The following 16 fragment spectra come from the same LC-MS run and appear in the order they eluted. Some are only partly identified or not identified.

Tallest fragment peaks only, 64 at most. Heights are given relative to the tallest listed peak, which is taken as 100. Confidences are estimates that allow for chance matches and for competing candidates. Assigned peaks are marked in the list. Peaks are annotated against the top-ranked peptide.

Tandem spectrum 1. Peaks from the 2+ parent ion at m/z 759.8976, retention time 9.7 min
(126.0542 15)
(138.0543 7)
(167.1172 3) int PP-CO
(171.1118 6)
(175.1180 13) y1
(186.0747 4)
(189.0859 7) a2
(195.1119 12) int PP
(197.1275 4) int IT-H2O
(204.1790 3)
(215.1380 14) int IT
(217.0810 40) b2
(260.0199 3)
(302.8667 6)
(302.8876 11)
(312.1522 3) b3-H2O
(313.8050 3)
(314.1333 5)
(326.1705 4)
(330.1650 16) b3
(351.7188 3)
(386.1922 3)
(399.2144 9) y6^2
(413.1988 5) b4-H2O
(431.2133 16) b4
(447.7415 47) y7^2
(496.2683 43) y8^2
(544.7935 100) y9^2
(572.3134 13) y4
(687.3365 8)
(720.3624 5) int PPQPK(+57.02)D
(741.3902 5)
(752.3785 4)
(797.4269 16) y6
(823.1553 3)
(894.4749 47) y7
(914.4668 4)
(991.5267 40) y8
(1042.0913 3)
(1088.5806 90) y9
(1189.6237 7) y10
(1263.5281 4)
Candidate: SEITPPPPQPK(+57.02)DR
Certainty: likely
Also possible: -

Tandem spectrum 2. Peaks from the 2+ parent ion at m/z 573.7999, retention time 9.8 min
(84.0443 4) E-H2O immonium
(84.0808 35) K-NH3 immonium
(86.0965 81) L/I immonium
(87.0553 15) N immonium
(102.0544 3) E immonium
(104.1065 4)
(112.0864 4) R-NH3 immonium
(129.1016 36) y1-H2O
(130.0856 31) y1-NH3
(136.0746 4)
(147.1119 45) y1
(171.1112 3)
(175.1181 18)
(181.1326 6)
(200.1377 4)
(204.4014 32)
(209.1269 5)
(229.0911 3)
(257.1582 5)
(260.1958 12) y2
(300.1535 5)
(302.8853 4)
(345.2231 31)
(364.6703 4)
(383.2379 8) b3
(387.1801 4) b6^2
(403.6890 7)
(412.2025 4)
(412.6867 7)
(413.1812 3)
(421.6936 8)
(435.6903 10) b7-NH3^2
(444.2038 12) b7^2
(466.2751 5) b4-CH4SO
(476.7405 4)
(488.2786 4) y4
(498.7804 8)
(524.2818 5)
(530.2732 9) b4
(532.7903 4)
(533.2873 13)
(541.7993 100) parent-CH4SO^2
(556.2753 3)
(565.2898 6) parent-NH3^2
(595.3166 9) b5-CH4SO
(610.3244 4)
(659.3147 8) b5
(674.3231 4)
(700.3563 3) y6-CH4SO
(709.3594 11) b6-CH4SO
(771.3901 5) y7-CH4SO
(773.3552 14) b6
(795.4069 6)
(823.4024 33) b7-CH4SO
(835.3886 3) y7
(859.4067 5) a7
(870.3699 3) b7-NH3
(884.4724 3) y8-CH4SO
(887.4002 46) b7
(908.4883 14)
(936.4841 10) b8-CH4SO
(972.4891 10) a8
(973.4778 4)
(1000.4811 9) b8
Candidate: (+42.01)-RLAM(+15.99)ENNIK
Certainty: likely
Also possible: -

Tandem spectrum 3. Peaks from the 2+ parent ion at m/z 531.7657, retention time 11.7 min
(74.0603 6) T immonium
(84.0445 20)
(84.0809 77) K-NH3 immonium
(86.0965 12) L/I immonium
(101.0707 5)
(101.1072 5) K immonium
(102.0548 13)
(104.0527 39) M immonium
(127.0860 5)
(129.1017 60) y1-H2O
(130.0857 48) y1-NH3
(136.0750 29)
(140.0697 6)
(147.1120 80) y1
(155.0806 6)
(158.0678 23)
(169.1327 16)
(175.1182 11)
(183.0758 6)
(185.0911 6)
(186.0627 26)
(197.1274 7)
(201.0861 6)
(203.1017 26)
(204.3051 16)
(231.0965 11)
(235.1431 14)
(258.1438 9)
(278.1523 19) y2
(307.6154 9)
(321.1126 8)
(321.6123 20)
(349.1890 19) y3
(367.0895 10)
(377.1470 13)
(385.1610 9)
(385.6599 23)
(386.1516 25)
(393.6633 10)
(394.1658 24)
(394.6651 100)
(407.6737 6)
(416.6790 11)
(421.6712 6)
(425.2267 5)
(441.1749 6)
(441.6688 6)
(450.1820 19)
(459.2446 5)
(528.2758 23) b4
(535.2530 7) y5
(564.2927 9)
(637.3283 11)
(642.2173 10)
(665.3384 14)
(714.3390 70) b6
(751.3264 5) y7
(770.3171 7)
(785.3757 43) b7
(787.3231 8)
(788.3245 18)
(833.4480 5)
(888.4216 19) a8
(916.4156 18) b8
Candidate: (+42.01)-RLTDADAMK
Certainty: likely
Also possible: -

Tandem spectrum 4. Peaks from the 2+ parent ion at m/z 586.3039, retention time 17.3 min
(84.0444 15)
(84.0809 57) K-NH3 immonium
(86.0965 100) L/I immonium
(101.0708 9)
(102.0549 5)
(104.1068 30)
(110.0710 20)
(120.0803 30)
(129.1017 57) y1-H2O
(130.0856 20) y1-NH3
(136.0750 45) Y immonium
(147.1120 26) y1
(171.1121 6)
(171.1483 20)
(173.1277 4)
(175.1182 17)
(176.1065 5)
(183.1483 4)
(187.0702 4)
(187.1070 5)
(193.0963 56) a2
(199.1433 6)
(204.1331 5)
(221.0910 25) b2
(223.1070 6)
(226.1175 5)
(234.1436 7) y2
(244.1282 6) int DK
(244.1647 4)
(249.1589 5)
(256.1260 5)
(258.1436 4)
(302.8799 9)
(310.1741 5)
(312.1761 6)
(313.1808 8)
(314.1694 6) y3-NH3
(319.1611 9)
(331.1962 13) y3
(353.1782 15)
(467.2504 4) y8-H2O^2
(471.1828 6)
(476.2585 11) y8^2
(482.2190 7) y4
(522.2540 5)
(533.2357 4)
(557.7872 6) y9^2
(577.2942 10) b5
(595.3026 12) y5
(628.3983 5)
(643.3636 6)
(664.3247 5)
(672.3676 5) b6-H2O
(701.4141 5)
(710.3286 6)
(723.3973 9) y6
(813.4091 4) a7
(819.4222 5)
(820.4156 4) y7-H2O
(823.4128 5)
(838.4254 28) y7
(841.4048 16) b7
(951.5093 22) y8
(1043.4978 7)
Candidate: GYLDKLEPSK, carrying a sodium ion in place of a proton (+21.982 Da) at an undetermined site
Certainty: probable
Also possible: -
Source protein: ATP synthase F(1) complex subunit alpha, mitochondrial (Atp5f1a, Q03265)
Location: 494-503

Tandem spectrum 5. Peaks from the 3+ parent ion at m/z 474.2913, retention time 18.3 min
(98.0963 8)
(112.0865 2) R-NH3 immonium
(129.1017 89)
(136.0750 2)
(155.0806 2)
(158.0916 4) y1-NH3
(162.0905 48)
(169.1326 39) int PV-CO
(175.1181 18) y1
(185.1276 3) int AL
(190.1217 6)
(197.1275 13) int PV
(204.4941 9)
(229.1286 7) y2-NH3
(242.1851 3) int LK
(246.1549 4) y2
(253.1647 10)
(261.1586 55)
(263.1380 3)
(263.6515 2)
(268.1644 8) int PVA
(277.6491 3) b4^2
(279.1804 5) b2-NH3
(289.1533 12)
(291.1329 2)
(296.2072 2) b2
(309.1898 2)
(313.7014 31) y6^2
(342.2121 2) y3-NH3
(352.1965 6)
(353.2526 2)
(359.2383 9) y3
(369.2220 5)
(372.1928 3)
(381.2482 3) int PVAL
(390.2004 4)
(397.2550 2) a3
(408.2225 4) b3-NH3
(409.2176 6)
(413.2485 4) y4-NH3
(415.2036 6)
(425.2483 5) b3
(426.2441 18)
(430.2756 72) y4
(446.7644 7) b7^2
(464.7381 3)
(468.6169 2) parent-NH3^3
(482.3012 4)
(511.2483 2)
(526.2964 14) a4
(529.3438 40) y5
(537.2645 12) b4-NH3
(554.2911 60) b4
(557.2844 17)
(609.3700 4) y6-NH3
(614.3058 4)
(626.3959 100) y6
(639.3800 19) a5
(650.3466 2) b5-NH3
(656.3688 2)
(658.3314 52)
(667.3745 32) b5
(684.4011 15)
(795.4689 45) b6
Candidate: (+26.02)-LREELKPVALAR
Certainty: probable
Also possible: -
Intensity explained: 59%
Source protein: Lipoamide acyltransferase component of branched-chain alpha-keto acid dehydrogenase complex, mitochondrial (Dbt, P53395)
Location: 290-301

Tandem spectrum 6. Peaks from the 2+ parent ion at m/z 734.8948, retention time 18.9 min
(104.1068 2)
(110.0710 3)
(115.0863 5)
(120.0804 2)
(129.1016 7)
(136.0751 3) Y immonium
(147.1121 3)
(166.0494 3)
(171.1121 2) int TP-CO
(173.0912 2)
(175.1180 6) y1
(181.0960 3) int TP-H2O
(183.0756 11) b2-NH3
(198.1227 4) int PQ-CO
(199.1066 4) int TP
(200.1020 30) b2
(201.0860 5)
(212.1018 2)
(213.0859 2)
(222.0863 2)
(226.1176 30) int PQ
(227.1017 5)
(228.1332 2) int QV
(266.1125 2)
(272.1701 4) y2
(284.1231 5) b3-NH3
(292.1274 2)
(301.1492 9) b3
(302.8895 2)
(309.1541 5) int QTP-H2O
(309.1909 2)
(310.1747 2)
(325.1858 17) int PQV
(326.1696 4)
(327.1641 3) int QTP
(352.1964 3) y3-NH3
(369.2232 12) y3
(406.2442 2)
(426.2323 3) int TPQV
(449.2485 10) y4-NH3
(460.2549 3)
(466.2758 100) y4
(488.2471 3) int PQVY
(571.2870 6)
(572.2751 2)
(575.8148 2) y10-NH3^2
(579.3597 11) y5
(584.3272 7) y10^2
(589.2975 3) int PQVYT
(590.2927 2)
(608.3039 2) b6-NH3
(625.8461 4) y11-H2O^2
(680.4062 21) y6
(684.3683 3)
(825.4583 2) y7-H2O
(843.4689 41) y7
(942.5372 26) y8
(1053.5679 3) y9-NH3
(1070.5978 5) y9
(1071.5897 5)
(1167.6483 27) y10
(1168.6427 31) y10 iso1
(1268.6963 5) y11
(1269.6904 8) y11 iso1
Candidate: AQTPQVYTIPPPR via the M+1 peak
Certainty: probable
Also possible: -
Elemental formula: C67H106N18O19
Intensity explained: 85%

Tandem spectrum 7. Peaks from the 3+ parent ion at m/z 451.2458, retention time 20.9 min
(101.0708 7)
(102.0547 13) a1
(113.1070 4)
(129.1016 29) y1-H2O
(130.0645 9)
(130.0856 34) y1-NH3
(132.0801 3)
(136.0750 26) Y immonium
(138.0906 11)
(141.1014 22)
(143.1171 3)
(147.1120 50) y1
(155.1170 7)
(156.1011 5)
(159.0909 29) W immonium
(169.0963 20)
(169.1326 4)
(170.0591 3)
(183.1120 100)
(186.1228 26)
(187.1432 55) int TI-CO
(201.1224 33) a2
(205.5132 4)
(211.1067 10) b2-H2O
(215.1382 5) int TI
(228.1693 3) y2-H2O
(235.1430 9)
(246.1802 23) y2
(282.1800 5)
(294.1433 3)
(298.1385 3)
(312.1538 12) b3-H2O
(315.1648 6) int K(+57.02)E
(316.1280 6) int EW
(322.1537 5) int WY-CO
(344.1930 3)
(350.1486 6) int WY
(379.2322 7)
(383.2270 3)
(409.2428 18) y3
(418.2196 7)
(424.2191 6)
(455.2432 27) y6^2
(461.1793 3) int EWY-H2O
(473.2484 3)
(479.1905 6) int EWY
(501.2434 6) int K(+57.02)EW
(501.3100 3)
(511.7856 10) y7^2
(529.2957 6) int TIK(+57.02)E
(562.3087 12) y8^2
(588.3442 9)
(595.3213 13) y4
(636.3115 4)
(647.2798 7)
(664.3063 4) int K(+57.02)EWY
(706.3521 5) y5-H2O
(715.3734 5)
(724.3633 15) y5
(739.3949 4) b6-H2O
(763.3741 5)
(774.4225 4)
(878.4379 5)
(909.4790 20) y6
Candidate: EVTIK(+57.02)EWYVK
Certainty: likely
Also possible: -

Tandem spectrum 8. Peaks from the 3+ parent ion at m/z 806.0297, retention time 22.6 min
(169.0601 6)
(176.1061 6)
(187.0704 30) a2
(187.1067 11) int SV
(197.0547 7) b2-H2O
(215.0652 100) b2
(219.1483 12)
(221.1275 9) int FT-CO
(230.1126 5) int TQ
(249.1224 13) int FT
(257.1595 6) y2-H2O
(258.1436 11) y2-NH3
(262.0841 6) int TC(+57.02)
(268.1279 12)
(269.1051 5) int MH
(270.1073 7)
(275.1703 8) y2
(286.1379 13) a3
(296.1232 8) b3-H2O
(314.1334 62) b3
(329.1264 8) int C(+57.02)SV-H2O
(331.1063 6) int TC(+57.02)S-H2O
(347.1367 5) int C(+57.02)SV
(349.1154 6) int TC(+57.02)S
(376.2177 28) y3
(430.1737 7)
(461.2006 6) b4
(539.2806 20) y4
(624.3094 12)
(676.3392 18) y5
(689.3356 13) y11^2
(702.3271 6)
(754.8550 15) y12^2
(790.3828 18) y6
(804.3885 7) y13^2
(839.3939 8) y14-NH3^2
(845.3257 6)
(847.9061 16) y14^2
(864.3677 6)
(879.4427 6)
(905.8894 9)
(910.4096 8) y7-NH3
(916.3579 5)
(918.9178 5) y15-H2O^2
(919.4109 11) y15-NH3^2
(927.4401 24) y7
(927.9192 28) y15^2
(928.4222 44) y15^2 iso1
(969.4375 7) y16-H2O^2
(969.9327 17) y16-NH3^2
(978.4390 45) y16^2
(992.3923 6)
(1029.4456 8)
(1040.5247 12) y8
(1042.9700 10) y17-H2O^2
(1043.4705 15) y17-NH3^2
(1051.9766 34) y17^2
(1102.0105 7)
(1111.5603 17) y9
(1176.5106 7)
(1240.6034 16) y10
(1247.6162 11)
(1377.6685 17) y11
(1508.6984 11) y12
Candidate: (+42.01)-GDVFTC(+57.02)SVMHEALHNHYTQK
Certainty: probable
Also possible: -
Elemental formula: C104H154N30O33S2
Intensity explained: 85%

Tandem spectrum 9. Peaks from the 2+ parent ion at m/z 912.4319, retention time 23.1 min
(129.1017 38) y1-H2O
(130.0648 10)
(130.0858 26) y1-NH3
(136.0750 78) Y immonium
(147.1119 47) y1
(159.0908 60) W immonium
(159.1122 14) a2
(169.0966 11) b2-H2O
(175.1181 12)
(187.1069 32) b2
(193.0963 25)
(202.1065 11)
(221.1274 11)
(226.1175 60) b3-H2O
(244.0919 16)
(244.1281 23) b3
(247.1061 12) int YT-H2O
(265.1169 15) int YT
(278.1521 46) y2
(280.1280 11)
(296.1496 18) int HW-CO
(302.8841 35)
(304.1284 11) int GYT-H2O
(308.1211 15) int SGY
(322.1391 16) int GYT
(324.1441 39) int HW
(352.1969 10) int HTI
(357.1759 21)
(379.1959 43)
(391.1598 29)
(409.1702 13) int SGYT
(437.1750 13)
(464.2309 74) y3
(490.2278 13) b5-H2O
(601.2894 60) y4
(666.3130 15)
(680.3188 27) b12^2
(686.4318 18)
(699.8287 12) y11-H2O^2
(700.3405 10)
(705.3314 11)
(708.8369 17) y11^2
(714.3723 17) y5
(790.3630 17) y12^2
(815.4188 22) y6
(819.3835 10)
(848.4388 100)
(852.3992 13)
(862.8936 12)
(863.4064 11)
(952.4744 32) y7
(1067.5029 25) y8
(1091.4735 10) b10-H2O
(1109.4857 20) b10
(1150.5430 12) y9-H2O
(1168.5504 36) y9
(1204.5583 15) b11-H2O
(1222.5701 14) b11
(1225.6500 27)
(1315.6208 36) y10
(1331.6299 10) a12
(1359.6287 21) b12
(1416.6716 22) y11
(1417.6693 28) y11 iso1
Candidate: VSGYTFTDHTIHWMK via the M+1 peak
Certainty: confident
Also possible: -
Elemental formula: C84H119N21O23S
Intensity explained: 71%
Source protein: Immunoglobulin heavy variable 1-78 (Ighv1-78, A0A0G2JGN3)
Location: 43-57

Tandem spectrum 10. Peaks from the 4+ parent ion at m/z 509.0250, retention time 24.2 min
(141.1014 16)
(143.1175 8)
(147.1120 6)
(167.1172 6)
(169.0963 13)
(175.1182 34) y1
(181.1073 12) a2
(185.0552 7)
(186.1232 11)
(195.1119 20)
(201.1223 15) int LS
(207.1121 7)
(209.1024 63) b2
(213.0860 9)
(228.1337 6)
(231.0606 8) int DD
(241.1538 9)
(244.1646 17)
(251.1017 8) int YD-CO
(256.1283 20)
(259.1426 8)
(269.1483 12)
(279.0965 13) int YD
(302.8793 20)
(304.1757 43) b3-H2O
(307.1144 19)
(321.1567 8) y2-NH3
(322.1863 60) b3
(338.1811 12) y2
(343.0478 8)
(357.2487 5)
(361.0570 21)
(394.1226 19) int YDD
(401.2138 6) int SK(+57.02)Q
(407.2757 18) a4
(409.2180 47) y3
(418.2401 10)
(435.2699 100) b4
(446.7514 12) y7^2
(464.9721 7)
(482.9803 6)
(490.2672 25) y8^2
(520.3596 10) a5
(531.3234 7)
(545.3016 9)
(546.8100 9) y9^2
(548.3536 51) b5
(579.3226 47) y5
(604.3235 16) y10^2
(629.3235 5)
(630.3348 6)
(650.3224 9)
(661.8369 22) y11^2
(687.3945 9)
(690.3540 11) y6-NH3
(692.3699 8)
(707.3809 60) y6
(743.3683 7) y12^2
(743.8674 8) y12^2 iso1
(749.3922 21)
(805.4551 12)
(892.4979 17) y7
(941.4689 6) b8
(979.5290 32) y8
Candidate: HALIIYDDLSK(+57.02)QAVAYR
Certainty: probable
Also possible: -
Elemental formula: C92H145N25O27
Intensity explained: 69%

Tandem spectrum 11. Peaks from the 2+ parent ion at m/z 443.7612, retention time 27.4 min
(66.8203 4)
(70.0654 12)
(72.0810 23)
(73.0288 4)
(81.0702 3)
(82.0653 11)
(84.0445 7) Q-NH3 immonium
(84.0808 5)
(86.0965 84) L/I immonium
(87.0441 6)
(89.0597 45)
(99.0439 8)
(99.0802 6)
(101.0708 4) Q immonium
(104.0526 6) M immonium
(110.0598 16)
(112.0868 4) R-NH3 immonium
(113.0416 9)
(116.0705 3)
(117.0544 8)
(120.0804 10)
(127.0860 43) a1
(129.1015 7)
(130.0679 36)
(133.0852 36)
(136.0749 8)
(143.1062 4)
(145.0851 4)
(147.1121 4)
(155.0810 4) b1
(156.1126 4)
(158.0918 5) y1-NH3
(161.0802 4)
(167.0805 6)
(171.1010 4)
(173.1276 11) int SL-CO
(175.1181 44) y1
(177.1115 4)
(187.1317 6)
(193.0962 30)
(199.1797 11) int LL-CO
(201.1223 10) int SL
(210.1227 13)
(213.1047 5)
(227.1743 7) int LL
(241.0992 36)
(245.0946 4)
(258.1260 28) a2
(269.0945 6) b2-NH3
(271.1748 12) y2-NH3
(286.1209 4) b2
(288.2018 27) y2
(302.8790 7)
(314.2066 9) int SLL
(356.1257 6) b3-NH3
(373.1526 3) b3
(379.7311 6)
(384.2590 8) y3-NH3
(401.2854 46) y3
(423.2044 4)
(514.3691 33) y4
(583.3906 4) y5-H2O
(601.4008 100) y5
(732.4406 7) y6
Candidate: (+26.02)-QMSLLLR
Certainty: probable
Also possible: -
Intensity explained: 57%

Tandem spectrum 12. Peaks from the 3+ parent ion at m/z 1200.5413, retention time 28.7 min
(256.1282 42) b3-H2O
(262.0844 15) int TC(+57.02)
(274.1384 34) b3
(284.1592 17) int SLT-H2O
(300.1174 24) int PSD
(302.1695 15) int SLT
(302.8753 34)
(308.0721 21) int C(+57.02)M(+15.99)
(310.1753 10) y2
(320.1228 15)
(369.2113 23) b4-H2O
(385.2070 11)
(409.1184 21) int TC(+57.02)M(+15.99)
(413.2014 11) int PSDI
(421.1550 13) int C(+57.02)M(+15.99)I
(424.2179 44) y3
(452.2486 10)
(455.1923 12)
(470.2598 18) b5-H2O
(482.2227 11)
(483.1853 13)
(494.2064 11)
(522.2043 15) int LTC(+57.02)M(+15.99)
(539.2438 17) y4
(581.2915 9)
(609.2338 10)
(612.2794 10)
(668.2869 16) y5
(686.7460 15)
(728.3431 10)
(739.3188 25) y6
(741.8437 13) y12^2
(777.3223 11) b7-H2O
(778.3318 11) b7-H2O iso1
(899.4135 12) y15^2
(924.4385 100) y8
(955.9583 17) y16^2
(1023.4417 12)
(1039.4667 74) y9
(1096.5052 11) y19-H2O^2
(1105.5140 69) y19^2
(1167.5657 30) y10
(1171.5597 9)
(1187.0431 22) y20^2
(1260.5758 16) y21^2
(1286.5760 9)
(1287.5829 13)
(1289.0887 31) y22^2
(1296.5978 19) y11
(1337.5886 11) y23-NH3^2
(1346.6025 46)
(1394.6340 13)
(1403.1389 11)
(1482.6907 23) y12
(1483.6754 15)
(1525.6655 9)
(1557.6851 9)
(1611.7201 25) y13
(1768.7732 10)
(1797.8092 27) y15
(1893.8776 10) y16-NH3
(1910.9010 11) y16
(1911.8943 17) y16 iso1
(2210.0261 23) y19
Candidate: SVSLTC(+57.02)M(+15.99)INGFYPSDISVEWEKN(+0.98)GKAEDNYK via the M+1 peak
Certainty: probable
Also possible: -
Elemental formula: C157H236N38O55S2
Intensity explained: 75%

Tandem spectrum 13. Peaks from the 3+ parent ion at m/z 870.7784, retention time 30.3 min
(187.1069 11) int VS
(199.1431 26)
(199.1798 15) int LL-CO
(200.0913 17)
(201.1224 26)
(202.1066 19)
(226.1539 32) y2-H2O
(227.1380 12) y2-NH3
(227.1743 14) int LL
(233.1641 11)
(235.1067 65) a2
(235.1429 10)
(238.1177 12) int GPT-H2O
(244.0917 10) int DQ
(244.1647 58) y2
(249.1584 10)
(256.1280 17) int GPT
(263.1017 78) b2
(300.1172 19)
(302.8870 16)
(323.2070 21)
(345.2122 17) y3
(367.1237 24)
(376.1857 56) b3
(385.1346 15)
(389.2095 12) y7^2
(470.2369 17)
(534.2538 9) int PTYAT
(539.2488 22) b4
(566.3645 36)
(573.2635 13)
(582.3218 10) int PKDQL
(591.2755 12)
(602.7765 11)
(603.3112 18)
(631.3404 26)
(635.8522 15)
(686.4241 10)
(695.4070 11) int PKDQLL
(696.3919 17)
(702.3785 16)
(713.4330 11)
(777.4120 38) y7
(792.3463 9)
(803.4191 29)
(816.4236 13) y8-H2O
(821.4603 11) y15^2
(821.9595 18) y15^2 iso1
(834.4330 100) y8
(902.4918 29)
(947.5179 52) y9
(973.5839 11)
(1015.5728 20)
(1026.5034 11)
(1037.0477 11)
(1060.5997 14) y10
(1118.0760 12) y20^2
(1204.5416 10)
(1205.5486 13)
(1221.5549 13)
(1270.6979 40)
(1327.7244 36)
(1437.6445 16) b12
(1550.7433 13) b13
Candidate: DFIYVSQ(+0.98)DPKDQLLLGPTYATPK
Certainty: possible
Also possible: DFIYVSQDPKDQ(+0.98)LLLGPTYATPK - possible
These differ only in where the modification sits.
Source protein: Trifunctional enzyme subunit beta, mitochondrial (Hadhb, Q99JY0)
Location: 340-362

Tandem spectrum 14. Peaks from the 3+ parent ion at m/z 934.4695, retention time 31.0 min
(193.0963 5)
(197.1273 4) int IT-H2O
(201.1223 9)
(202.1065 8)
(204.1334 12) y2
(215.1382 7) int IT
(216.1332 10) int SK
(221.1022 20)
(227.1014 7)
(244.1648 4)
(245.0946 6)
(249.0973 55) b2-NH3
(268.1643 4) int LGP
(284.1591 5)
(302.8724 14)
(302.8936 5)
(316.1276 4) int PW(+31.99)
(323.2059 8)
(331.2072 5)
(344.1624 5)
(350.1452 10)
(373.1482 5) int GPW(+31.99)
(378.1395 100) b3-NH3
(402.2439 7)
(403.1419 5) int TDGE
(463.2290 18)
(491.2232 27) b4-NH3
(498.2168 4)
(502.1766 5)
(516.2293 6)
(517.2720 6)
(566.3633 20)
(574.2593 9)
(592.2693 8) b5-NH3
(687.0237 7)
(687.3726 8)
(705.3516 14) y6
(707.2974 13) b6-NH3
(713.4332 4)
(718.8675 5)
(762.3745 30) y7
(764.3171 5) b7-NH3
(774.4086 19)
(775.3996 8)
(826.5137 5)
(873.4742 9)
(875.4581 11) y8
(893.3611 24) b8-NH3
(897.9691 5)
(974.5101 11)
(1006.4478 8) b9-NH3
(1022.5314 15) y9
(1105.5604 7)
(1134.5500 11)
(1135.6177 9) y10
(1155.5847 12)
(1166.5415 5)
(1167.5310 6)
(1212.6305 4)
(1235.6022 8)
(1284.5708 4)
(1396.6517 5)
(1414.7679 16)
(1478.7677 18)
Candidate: QHEITDGEITSKPMVLFLGPW(+31.99)SVGK
Certainty: unlikely
Also possible: -

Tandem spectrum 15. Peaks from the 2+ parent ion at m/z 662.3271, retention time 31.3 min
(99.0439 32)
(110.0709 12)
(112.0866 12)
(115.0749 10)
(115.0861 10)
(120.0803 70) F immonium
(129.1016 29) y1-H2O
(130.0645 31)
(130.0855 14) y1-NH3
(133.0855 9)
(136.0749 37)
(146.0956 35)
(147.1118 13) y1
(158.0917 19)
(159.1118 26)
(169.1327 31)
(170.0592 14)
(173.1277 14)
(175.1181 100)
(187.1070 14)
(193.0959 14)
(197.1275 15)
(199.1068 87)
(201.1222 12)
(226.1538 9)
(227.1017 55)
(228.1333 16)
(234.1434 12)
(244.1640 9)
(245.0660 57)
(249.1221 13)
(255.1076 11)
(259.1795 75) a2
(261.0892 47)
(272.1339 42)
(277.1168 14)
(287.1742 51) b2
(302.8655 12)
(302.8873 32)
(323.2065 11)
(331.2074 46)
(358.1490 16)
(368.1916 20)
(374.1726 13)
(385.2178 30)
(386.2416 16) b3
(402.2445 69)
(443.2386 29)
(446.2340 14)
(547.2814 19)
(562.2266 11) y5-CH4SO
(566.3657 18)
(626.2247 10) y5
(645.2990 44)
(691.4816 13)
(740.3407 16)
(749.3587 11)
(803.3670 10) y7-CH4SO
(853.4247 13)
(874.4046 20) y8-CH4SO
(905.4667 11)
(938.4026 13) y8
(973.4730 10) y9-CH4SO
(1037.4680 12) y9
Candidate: (+26.02)-LFVALQGC(+57.02)M(+15.99)DK
Certainty: unlikely
Also possible: -

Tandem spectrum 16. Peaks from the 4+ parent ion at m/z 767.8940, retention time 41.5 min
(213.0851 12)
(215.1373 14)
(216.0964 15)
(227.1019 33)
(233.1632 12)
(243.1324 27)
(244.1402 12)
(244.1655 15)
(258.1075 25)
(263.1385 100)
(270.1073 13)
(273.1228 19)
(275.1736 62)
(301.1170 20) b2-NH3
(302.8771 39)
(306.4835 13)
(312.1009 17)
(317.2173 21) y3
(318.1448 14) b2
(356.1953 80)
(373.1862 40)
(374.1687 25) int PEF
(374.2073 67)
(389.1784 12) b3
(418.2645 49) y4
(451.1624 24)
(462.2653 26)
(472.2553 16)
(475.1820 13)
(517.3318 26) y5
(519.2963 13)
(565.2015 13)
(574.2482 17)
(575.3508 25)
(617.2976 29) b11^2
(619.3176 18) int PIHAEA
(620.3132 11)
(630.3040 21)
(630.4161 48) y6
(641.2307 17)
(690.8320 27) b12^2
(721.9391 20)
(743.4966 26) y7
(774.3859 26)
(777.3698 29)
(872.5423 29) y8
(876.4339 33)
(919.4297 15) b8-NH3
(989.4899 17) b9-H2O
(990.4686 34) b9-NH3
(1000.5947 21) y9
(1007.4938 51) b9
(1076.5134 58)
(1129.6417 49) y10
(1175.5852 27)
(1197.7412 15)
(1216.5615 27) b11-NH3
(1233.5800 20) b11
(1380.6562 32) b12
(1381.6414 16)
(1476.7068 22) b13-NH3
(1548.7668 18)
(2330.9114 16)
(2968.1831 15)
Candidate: (+42.01)-QFAPIHAEAPEFIEMSVEQEILVTGIK
Certainty: possible
Also possible: -

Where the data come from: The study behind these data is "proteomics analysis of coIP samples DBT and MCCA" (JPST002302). Taxonomy: Mus musculus. Sample conditions: genotype: wild type; treatment: anti-DBT antibody pull-down. Proteolytic enzyme: trypsin. Instrument: Q Exactive; fragmentation: HCD.